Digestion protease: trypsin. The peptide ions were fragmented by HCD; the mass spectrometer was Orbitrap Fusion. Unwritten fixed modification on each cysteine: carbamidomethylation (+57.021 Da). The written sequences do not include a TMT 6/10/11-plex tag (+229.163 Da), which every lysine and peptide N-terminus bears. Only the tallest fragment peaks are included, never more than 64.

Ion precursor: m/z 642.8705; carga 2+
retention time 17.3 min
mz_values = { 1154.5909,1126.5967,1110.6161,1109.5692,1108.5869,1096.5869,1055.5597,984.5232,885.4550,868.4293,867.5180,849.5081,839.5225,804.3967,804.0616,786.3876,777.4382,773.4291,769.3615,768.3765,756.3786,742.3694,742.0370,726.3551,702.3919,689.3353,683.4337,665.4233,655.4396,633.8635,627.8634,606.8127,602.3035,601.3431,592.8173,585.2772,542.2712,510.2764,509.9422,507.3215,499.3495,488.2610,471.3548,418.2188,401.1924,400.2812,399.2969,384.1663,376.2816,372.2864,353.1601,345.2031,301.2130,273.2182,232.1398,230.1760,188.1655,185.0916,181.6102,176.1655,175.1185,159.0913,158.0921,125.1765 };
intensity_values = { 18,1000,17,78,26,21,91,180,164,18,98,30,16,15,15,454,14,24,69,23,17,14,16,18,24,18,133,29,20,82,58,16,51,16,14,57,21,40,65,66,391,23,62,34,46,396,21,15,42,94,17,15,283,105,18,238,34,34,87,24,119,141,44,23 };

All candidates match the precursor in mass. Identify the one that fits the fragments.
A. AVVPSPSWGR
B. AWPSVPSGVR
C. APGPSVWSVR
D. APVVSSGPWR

Answer A: AVVPSPSWGR. Matched fragment ions of the b and y series: 11 for A, 4 for B, 4 for C and 7 for D.

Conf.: 0.99
Peaks accounted for: 158.0921 (y1-NH3), 159.0913 (imm(W)), 175.1185 (y1), 185.0916 (PS internal), 232.1398 (y2), 401.1924 (y3-NH3), 418.2188 (y3), 585.2772 (y5-NH3), 602.3035 (y5), 633.8635 (precursor-H2O++), 665.4233 (b5-H2O), 683.4337 (b5), 689.3353 (y6), 768.3765 (y7-H2O), 769.3615 (y7-NH3), 786.3876 (y7), 839.5225 (a7), 849.5081 (b7-H2O), 867.5180 (b7), 868.4293 (y8-NH3), 885.4550 (y8), 984.5232 (y9), 1110.6161 (b9)